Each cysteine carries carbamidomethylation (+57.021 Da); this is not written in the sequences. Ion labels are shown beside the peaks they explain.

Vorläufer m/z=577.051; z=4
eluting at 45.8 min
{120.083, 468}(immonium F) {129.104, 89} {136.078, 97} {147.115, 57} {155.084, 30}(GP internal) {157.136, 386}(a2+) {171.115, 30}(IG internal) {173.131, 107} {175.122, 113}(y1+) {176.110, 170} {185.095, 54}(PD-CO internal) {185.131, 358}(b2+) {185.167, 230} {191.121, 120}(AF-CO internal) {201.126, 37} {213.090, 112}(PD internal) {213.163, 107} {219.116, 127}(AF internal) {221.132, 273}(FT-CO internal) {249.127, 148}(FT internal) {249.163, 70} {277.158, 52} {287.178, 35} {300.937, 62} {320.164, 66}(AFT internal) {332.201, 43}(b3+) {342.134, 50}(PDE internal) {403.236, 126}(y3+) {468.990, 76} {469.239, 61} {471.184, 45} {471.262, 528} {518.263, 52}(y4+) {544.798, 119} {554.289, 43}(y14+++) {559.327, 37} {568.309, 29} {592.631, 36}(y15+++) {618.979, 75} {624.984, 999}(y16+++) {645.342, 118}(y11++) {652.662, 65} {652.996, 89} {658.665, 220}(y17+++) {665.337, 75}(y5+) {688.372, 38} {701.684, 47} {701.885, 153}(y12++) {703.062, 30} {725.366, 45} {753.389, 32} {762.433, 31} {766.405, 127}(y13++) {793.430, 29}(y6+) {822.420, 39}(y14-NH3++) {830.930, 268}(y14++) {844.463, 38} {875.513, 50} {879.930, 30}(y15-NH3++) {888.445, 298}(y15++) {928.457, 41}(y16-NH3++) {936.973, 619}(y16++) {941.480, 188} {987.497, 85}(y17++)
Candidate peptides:
1) IAFTPDEEIGRGPEKFDVER: 0.99
PTMs: none; Chemical formula: C102H157N27O34; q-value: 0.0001; Protein match: Peptidase T (pepT, A0A1D2LGF3); Taxon: Brochothrix thermosphacta; Residues the ladder does not order: I1-A2, G10-E14, V18-E19

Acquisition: The sample: material: bacterial cells; medium: meat simulation medium; time: exponential growth phase. Digest: trypsin. Mass spectrometer: Q Exactive HF-X. Fragmentation method: HCD.